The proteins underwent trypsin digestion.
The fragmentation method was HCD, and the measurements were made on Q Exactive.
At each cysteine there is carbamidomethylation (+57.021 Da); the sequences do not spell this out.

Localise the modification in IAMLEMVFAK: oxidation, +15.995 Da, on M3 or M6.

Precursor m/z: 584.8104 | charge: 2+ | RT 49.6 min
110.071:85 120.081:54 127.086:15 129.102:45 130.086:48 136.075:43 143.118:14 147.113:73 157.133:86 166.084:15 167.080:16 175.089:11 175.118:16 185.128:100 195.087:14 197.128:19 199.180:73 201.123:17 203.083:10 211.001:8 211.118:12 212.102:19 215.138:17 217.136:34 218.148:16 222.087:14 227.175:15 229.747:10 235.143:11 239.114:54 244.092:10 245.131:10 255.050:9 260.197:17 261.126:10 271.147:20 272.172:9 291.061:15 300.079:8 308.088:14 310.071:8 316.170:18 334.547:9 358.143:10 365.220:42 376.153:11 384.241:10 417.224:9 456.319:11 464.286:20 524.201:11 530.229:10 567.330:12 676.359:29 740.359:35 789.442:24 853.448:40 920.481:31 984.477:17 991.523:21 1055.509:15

The modification is located at M6, i.e. IAMLEM(ox)VFAK. It is M6, and not M3, that fits b3 at 316.170, y6 at 740.359 and y7 at 853.448.

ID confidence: 99%
Fragment matches: 120.081 = F immonium, 129.102 = y1-H2O, 130.086 = y1-NH3, 147.113 = y1, 157.133 = a2, 185.128 = b2, 201.123 = y2-NH3, 218.148 = y2, 316.170 = b3, 358.143 = EM(ox)V-H2O internal, 365.220 = y3, 376.153 = EM(ox)V internal, 464.286 = y4, 740.359 = y6, 853.448 = y7, 984.477 = y8, 991.523 = y9-CH4SO, 1055.509 = y9